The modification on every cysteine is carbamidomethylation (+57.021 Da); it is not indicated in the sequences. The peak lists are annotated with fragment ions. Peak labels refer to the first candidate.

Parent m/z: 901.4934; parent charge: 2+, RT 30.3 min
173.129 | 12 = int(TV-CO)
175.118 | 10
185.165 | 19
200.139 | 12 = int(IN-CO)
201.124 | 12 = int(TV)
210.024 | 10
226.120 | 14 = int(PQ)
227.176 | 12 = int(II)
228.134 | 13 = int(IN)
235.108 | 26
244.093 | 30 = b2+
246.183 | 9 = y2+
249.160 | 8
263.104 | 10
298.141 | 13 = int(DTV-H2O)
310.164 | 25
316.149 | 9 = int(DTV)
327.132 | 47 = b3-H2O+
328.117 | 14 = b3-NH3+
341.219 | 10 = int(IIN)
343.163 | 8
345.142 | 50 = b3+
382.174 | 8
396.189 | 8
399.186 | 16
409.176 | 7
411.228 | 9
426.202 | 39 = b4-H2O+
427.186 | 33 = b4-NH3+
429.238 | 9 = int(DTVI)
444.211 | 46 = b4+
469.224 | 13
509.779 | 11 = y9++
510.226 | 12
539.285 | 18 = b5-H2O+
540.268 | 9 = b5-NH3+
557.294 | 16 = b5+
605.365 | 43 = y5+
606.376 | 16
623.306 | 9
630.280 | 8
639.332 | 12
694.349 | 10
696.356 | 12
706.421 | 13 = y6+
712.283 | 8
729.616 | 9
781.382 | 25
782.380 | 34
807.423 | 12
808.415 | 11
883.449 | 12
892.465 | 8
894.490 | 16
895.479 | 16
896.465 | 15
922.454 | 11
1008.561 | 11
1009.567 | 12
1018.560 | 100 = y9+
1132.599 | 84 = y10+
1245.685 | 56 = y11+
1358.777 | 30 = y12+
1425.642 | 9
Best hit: QDTVIINPQSTPYVVK [almost certain, 99%]
Mods: none | Formula: C81H132N20O26 | Error: +5.6 ppm | Intensity explained: 62% | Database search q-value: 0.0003 | Order not shown by the fragments: Q1-D2, P8-S10, P12-V14, V15-K16

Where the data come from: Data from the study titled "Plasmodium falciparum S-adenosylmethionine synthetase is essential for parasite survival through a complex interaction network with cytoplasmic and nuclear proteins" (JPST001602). Sample details: organism: Plasmodium falciparum; strain: NF54; extract: streptavidin pull-down of biotinylated proteins; method: nanoLC-MS/MS Orbitrap Exploris 480 DDA positive mode. The enzyme used for digestion was trypsin. Fragmentation = HCD.